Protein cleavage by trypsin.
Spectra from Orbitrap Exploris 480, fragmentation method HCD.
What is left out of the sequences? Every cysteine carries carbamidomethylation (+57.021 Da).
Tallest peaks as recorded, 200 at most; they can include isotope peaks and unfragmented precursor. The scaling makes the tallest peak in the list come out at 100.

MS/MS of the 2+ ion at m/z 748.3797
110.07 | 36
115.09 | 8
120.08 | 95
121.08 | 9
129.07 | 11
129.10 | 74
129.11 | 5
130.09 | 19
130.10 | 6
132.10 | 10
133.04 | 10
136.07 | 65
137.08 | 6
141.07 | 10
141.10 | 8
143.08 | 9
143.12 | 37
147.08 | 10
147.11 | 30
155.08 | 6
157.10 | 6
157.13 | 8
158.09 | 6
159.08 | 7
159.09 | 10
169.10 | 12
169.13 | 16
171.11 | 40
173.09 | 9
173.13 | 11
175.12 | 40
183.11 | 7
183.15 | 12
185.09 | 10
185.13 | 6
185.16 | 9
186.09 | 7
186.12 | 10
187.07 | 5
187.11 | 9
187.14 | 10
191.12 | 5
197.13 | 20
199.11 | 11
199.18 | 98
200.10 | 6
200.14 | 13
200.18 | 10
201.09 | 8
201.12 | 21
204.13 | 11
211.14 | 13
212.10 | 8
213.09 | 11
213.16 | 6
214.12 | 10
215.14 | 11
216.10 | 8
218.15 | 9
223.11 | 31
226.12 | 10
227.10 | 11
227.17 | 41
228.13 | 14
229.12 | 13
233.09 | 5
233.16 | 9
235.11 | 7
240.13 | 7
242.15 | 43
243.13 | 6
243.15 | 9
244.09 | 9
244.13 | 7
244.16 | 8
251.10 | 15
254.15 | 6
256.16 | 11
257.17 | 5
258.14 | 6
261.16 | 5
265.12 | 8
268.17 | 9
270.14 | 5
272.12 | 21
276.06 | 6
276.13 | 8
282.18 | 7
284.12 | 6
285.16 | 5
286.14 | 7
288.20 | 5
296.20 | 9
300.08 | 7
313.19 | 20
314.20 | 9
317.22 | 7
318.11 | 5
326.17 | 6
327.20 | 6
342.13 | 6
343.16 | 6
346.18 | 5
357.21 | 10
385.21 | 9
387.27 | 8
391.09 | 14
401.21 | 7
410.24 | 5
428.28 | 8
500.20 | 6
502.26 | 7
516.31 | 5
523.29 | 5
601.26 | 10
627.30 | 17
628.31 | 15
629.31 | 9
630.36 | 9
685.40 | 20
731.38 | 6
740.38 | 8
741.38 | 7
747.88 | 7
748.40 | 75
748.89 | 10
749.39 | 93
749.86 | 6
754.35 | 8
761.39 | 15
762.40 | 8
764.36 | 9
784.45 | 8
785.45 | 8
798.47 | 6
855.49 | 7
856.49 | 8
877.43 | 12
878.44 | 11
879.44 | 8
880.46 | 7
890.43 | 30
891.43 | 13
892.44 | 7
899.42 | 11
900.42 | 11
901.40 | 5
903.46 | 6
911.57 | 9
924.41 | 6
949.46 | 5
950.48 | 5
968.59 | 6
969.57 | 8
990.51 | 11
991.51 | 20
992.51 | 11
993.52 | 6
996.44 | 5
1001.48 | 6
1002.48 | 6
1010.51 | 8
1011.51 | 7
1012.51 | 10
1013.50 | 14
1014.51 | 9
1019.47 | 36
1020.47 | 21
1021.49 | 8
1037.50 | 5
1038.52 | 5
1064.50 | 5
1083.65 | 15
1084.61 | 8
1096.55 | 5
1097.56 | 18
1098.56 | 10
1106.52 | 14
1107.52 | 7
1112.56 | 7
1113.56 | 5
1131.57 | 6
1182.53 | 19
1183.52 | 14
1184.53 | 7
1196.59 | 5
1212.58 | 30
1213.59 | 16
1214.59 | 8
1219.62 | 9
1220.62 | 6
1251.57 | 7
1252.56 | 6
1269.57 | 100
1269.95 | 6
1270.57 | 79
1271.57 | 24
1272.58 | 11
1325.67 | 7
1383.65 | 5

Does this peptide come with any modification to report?
No.

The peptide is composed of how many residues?
It contains 12 residues.

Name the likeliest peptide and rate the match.
LISYEEMNEVLR
Estimated confidence: secure

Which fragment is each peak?
129.11 imm R
136.07 imm Y
137.08 imm Y M+1
158.09 y(1)-NH3
175.12 y(1)
199.18 a(2)
200.18 a(2) M+1
227.17 b(2)
288.20 y(2)
296.20 b(3)-H2O
314.20 b(3)
343.16 int(NEV)
387.27 y(3)
516.31 y(4)
630.36 y(5)
761.39 y(6)
762.40 y(6) M+1
890.43 y(7)
891.43 y(7) M+1
892.44 y(7) M+2
1019.47 y(8)
1020.47 y(8) M+1
1021.49 y(8) M+2
1182.53 y(9)
1269.57 y(10)
1270.57 y(10) M+1
1271.57 y(10) M+2
1272.58 y(10) M+3

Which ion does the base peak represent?
It is y(10) at m/z 1269.57: the last 10 residues (SYEEMNEVLR), charge 1+.

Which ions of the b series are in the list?
b2 and b3.

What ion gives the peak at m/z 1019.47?
The peak at m/z 1019.47 is y(8): the last 8 residues (EEMNEVLR), charge 1+.

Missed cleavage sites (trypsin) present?
It has none.